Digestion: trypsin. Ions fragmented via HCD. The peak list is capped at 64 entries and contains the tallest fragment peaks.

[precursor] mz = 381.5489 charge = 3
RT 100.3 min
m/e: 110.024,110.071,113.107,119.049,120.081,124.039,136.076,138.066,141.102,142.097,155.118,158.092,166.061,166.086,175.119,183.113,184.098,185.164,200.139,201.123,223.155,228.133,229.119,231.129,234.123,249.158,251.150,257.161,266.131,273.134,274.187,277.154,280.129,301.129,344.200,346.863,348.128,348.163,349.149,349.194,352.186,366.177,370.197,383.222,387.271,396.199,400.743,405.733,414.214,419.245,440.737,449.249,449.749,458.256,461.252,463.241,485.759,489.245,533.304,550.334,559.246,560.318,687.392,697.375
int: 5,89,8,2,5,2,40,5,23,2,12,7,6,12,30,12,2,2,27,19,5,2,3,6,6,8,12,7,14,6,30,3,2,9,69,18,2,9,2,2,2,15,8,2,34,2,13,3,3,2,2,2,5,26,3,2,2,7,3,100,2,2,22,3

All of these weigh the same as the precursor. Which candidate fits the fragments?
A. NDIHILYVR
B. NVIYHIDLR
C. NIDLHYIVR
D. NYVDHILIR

Option: C; peptide: NIDLHYIVR.

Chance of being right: 99%
Identified fragments: {"110.071": "H immonium", "136.076": "Y immonium", "158.092": "y1-NH3", "175.119": "y1", "200.139": "a2", "201.123": "int(ID-CO)", "223.155": "int(LH-CO)", "228.133": "b2", "229.119": "int(ID)", "249.158": "int(YI-CO)", "251.150": "int(LH)", "257.161": "y2-NH3", "273.134": "int(HY-CO)", "274.187": "y2", "277.154": "int(YI)", "301.129": "int(HY)", "344.200": "y5^2+", "366.177": "int(DLH)", "387.271": "y3", "400.743": "y6^2+", "414.214": "int(LHY)", "449.249": "y7-H2O^2+", "458.256": "y7^2+", "533.304": "y4-NH3", "550.334": "y4", "687.392": "y5"}